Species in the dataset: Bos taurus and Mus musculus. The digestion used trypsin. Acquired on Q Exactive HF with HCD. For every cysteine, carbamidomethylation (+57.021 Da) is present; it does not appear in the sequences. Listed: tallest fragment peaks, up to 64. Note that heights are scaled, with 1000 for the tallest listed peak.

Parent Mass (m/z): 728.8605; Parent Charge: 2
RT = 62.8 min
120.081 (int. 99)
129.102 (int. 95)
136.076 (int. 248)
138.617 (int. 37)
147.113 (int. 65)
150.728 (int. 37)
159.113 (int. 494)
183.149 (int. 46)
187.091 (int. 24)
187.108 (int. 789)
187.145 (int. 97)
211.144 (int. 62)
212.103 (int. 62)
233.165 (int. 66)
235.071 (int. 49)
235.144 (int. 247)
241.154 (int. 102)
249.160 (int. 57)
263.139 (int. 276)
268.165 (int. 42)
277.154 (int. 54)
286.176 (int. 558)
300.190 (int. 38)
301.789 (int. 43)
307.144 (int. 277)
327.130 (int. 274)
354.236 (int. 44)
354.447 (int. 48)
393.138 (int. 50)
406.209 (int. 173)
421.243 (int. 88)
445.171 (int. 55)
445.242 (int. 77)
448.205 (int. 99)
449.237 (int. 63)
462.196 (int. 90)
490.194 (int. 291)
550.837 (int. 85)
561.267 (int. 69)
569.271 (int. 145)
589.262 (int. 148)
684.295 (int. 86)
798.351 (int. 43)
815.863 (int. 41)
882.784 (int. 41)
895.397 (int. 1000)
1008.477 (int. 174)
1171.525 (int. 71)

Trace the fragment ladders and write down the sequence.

The precursor at m/z 728.8605, charge 2+, has a neutral mass of 1455.706 Da.

In the y series, reading runs from the C-terminus and begins at water plus a proton (19.018):
y1 147.113: +128.095 = K
y2 307.144: +160.031 = C(+57.02)
y3 406.209: +99.065 = V
y4 569.271: +163.062 = Y
y5 684.295: +115.024 = D
y6 798.351: +114.056 = N
y7 895.397: +97.046 = P
y8 1008.477: +113.080 = L/I
y9 1171.525: +163.048 = Y
Final y -> MH+: 285.19 = a gap that this step does not resolve

b ladder (N-terminus first), start = proton (1.007):
b2 187.108: +186.101 = a gap consistent with S + V
b3 286.176: +99.068 = V
b4 449.237: +163.061 = Y

These singly charged ions give only part of the sequence: [gap 186.101]VYLPNDYVCK. Read L as L or I.

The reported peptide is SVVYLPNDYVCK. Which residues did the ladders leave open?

SV accounts for the 186.101 gap (calc. 186.100).
Calculated mass 1455.707 Da; observed 1455.706 Da.

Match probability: 99%
Matched peaks:
| m/z | ion |
|---|---|
| 129.102 | y1-H2O |
| 136.076 | imm(Y) |
| 147.113 | y1 |
| 159.113 | a2 |
| 183.149 | internal LP-CO |
| 187.108 | b2 |
| 211.144 | internal LP |
| 212.103 | internal PN |
| 235.144 | internal VY-CO |
| 249.160 | internal YL-CO |
| 263.139 | internal VY |
| 268.165 | b3-H2O |
| 277.154 | internal YL |
| 286.176 | b3 |
| 307.144 | y2 |
| 327.130 | internal PND |
| 393.138 | internal NDY |
| 406.209 | y3 |
| 421.243 | a4 |
| 448.205 | y7^2 |
| 449.237 | b4 |
| 490.194 | internal PNDY |
| 569.271 | y4 |
| 589.262 | internal PNDYV |
| 684.295 | y5 |
| 798.351 | y6 |
| 895.397 | y7 |
| 1008.477 | y8 |
| 1171.525 | y9 |